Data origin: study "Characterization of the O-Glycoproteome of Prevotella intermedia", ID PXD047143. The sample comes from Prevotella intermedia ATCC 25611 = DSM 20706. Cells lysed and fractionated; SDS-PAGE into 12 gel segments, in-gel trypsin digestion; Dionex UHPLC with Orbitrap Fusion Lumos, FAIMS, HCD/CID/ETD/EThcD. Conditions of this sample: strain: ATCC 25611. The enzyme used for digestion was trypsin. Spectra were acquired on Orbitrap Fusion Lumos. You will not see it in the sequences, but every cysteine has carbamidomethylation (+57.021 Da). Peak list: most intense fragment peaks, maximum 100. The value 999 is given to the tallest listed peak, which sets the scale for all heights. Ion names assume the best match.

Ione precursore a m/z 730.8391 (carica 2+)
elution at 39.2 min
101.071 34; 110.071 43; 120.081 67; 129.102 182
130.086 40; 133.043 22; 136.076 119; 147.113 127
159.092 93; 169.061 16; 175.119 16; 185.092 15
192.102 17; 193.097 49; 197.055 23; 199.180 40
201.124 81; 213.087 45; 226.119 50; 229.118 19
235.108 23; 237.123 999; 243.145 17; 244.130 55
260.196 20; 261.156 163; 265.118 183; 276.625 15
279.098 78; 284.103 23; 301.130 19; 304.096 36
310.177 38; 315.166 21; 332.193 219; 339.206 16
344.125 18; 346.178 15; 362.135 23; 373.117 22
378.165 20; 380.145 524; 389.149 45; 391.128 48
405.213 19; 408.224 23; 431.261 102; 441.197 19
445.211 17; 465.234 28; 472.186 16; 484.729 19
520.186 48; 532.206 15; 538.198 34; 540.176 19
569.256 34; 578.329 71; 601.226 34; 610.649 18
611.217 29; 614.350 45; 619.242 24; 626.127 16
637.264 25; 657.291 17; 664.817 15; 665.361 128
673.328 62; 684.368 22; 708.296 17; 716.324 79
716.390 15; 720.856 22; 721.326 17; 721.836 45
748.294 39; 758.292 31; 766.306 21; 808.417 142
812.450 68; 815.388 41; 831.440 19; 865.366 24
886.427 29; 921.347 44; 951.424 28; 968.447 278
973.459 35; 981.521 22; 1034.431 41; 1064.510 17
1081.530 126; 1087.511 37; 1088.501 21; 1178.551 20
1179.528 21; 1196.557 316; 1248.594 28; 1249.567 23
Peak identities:
Imm-F: 120.081
y1-H2O: 129.102
y1-NH3: 130.086
Imm-C(cam): 133.043
Imm-Y: 136.076
y1: 147.113
internal DL-CO: 201.124
internal DL: 229.118
internal SF: 235.108
a2: 237.123
y2-H2O: 243.145
y2-NH3: 244.130
y2: 261.156
b2: 265.118
internal YD: 279.098
internal CE[+14.0157]: 304.096
y3-NH3: 315.166
y3: 332.193
b3-H2O: 362.135
internal CE[+14.0157]S-H2O: 373.117
internal E[+14.0157]SF: 378.165
b3: 380.145
internal DLC: 389.149
internal CE[+14.0157]S: 391.128
internal SFVA: 405.213
y4: 431.261
y8++: 484.729
internal DLCE[+14.0157]: 532.206
internal CE[+14.0157]SF: 538.198
y5: 578.329
y6: 665.361
precursor-H2O++: 721.836
y7: 808.417
y8-NH3: 951.424
y8: 968.447
y9-NH3: 1064.510
y9: 1081.530
y10-H2O: 1178.551
y10-NH3: 1179.528
y10: 1196.557
Candidates, best first:
* TYDLCE[+14.0157]SFVANK (good, 90%)
Precursor mass error: -1.2 ppm
Share of listed intensity explained: 72%
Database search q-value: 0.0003